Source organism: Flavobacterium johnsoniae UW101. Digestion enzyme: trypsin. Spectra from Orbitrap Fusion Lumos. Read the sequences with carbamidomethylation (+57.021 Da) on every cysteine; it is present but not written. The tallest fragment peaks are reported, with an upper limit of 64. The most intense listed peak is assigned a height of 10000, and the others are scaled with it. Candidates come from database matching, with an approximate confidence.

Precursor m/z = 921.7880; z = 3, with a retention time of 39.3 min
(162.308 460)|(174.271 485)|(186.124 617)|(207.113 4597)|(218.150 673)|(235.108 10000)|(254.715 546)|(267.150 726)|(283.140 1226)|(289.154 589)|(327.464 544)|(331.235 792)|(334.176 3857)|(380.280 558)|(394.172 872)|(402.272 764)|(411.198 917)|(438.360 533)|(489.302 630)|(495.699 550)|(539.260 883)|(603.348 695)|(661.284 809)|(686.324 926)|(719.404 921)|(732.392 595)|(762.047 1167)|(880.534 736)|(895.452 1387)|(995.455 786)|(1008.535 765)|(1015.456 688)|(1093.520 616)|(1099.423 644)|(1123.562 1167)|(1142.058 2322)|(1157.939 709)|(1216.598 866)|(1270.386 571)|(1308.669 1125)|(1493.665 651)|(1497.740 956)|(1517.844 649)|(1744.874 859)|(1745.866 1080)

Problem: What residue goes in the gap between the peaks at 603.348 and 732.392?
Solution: Gap 129.044: glutamate (E), residue mass 129.043.

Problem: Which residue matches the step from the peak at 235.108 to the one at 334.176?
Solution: The separation is 99.068, consistent with valine (V) at residue mass 99.068.

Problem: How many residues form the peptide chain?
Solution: Peptide length = 26 residues.

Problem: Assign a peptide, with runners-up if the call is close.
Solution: AYVFPGQGAQFTGMGKDLYENSALAK
Confidence in the match: 99%
Lower-ranked matches: none found

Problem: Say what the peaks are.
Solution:
186.124: int GK
207.113: a2
218.150: y2
235.108: b2
283.140: int PGQ
331.235: y3
334.176: b3
402.272: y4
411.198: int PGQGA
489.302: y5
539.260: int PGQGAQ
603.348: y6
732.392: y7
895.452: y8
1008.535: y9
1093.520: y21++
1123.562: y10
1142.058: y22++
1308.669: y12
1744.874: y16
1745.866: y16 isotope

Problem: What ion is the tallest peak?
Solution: m/z 235.108 is identified as b2, representing the first 2 residues (AY), charge 1+.

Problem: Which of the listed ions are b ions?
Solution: b2 and b3.

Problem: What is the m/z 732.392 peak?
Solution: m/z 732.392 is identified as y7, representing the last 7 residues (ENSALAK), charge 1+.

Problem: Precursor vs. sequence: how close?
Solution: Expected m/z 921.7864; deviation +1.7 ppm.